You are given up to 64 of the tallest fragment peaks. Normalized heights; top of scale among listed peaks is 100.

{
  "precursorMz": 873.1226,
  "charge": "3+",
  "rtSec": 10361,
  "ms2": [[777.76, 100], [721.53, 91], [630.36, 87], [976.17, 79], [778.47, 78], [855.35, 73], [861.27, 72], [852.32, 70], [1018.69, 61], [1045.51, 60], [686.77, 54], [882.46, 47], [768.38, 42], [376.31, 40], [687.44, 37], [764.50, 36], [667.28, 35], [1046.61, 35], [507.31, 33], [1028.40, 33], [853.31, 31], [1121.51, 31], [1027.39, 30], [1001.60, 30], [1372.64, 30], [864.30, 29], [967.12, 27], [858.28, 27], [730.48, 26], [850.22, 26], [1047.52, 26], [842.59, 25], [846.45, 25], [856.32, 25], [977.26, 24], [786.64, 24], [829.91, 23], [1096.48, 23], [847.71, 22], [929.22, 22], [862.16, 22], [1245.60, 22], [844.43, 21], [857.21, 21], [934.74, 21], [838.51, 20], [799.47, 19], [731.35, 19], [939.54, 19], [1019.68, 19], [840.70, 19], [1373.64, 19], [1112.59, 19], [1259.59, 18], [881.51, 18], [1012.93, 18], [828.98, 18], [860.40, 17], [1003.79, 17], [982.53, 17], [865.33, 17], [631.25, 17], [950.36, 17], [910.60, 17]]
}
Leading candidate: (tmt)-YLDLFTNYISLYNTC(cam)MK(tmt), probability 99%
Chemical formula: C115[13C]8H187N23[15N]2O33S2
Precursor mass error: +3.3 ppm
Matched intensity: 39%
Bonds covered: 12 of 16
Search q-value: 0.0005
Protein match: ER lumen protein-retaining receptor 1 (KDELR1, P24390)
Measured neutral mass: 2616.346 Da
Residues the ladder does not order: Y1-F5
Peak annotations: 376.31 is y1, 507.31 is y2, 630.36 is b8++, 667.28 is y3, 686.77 is b9++, 721.53 is b10-H2O++, 730.48 is b10++, 768.38 is y4, 881.51 is b5, 882.46 is y5, 967.12 is b14-H2O++, 976.17 is b14++, 982.53 is b6, 1045.51 is y6, 1046.61 is y6 iso1, 1096.48 is b7, 1121.51 is b16++, 1245.60 is y8, 1259.59 is b8, 1372.64 is b9, 1373.64 is b9 iso1

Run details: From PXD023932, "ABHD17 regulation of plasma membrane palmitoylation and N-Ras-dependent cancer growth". The sample derives from Homo sapiens. Sample details: strain: OCI-AML3; material: cells. Peptides were produced with trypsin as the protease. Method used for fragmentation: CID. Fragments were measured at unit resolution, so match them within 0.5 m/z.